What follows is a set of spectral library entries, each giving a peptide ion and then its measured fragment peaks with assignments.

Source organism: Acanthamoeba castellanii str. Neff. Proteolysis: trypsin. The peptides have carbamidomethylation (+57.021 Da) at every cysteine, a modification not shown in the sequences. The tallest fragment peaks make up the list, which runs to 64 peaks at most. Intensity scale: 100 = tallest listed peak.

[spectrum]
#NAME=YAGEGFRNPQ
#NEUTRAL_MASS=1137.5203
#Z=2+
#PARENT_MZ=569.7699
#mass/charge|norm. int. (%)|annotation
101.072|6|Q immonium
102.056|2|E immonium
110.072|32|
120.082|9|F immonium
123.989|3|
129.103|37|
130.087|7|
133.044|3|
134.994|2|
136.076|63|Y immonium
141.103|2|
143.119|2|
147.077|3|y1+
147.113|18|
160.043|2|
169.098|3|
175.119|24|
178.054|14|
180.103|3|
185.166|3|
186.125|3|
187.072|3|internal GE
187.145|2|
198.550|1|
199.182|2|
200.104|2|
200.141|2|
207.113|37|a2+
210.026|100|
212.021|15|
215.140|2|
235.110|10|b2+
235.145|2|
237.009|10|
244.129|14|y2+
251.105|9|
292.132|8|b3+
294.184|9|
301.201|2|
341.056|2|
359.176|2|
426.194|2|
437.839|2|
448.181|2|
462.224|3|
480.708|3|
542.344|3|
552.280|10|
567.275|3|
690.367|5|
713.841|3|
714.336|12|
718.366|34|y6+
724.367|5|
758.444|3|
822.384|4|
847.409|4|y7+
867.433|5|
879.404|15|
887.406|4|y8-NH3+
895.408|6|b8+
904.429|68|y8+
911.442|3|
975.466|22|y9+
Match confidence: confident, 98%

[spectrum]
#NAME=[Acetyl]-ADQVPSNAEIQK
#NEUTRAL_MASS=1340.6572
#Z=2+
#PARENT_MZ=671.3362
#mass/charge|norm. int. (%)|annotation
101.071|3|Q immonium
102.056|1|E immonium
105.066|3|
114.055|6|b1+
120.081|3|
129.066|1|
129.102|11|y1-H2O+
130.086|2|y1-NH3+
133.061|5|
136.076|3|
147.113|4|y1+
175.119|5|
178.053|5|
200.139|2|
210.025|31|
211.009|2|
212.022|2|
212.041|1|
215.139|3|
219.135|6|
219.161|2|
226.083|3|
229.082|17|b2+
241.997|2|
244.093|40|internal DQ
246.108|15|
248.070|3|
275.172|1|y2+
298.140|3|
299.138|2|internal PSN
304.162|2|
339.129|3|b3-H2O+
357.140|29|b3+
370.172|3|internal PSNA
382.038|3|
388.255|5|y3+
396.054|3|
412.255|2|
428.213|2|a4+
433.204|2|
456.208|6|b4+
481.204|2|
499.214|12|internal PSNAE
517.295|3|y4+
546.284|2|
571.315|2|y5-NH3+
584.302|1|
588.337|3|y5+
595.272|2|
612.297|10|internal PSNAEI
668.444|2|
702.372|2|y6+
740.356|4|
769.487|2|
788.383|2|
789.408|4|y7+
868.438|4|
886.462|100|y8+
890.421|2|
985.533|5|y9+
996.659|4|
1093.527|5|
1099.485|2|
1100.423|3|
Match confidence: confident, 99%

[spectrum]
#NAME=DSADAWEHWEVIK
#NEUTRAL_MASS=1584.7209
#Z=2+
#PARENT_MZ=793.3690
#mass/charge|norm. int. (%)|annotation
110.072|11|H immonium
120.081|24|
129.103|33|y1-H2O+
130.087|21|y1-NH3+
136.076|18|
147.113|41|y1+
159.092|12|W immonium
175.072|13|a2+
175.119|11|
178.053|13|
185.056|11|b2-H2O+
199.181|10|
201.124|6|
203.067|17|b2+
210.026|100|
212.022|9|
256.092|22|b3-H2O+
258.087|6|
259.123|6|
260.197|21|y2+
274.103|10|b3+
299.172|6|
359.266|8|y3+
371.120|7|b4-H2O+
373.152|14|internal DAW
389.129|17|b4+
442.157|6|b5-H2O+
453.188|7|internal WEH
460.167|15|b5+
488.308|10|y4+
582.227|6|internal EHWE
665.340|9|
674.390|21|y5+
681.300|7|
706.436|13|
736.352|7|
757.416|8|
764.281|9|
803.427|9|
803.755|6|
811.448|37|y6+
839.350|6|
867.370|6|
879.462|6|
912.348|13|b8+
938.408|10|
940.490|37|y7+
977.501|6|
980.454|7|
1053.431|6|
1098.412|14|
1124.477|7|
1126.572|58|y8+
1197.612|36|y9+
1198.597|7|
1204.631|8|
1227.469|40|b10+
1312.636|33|y10+
1313.621|8|
1326.542|44|b11+
1383.660|19|y11+
1439.608|10|b12+
1567.710|25|
1585.711|99|
Match confidence: confident, 99%

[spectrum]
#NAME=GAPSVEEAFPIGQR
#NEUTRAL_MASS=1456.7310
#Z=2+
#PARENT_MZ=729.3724
#mass/charge|norm. int. (%)|annotation
110.072|5|
120.081|4|F immonium
129.102|6|
130.086|2|
136.076|3|
147.113|4|
157.098|2|internal PS-CO
160.042|3|
169.134|2|
175.120|5|y1+
176.020|6|
177.102|4|
178.053|3|
183.149|2|
185.092|5|internal PS
200.139|6|
203.102|4|
205.097|4|
210.025|17|
228.134|2|
272.172|2|
289.151|2|
299.135|8|
317.145|14|
317.176|3|
319.140|4|
333.156|2|
371.239|3|
385.209|2|
400.231|8|
402.235|7|
404.216|3|
413.203|3|internal PSVE
414.247|5|
430.231|4|
570.336|9|y5+
590.291|3|
717.404|6|y6+
741.405|4|
771.484|2|
773.395|2|
788.445|6|y7+
807.386|2|
810.377|8|
854.481|5|
860.429|5|
863.441|5|
863.771|5|
864.111|4|
917.480|4|y8+
921.407|3|
931.464|4|
938.423|2|
1001.543|3|
1028.519|100|y9-H2O+
1039.485|7|
1041.494|2|
1046.527|15|y9+
1138.547|3|
1145.599|3|y10+
1146.584|2|
1232.613|5|y11+
1273.644|2|
1329.680|7|y12+
Match confidence: confident, 99%

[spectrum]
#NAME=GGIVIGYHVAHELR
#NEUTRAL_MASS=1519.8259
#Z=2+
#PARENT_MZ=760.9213
#mass/charge|norm. int. (%)|annotation
110.072|4|H immonium
123.989|2|
129.103|8|
130.087|2|
136.076|5|Y immonium
147.113|2|
175.119|8|y1+
178.053|8|
185.165|2|internal IV-CO
200.140|3|a3+
210.025|43|
213.160|2|internal IV
228.134|32|b3+
241.998|3|
288.203|13|y2+
299.208|9|a4+
313.224|2|
327.203|25|b4+
339.203|2|
341.217|2|
358.152|2|internal GYH
372.188|2|
384.224|3|
398.241|2|
412.294|2|a5+
417.246|4|y3+
423.036|3|
440.287|2|b5+
486.257|2|
497.307|2|b6+
512.770|3|y8++
554.305|7|y4+
625.342|19|y5+
632.372|2|
704.405|5|
721.417|2|
724.411|13|y6+
725.424|3|
751.908|2|parent-H2O++
752.423|3|
769.436|2|a8+
794.359|2|
797.431|7|b8+
820.424|2|
861.470|37|y7+
896.500|4|b9+
897.490|2|
907.439|3|
967.547|3|
973.511|4|
1007.491|2|
1021.526|3|
1022.512|3|
1024.536|19|y8+
1064.515|2|
1081.554|100|y9+
1104.583|4|
1194.639|73|y10+
1233.649|4|b12+
1234.619|2|
1293.711|25|y11+
1294.691|3|
1346.704|2|
1520.842|98|parent+
Match confidence: confident, 99%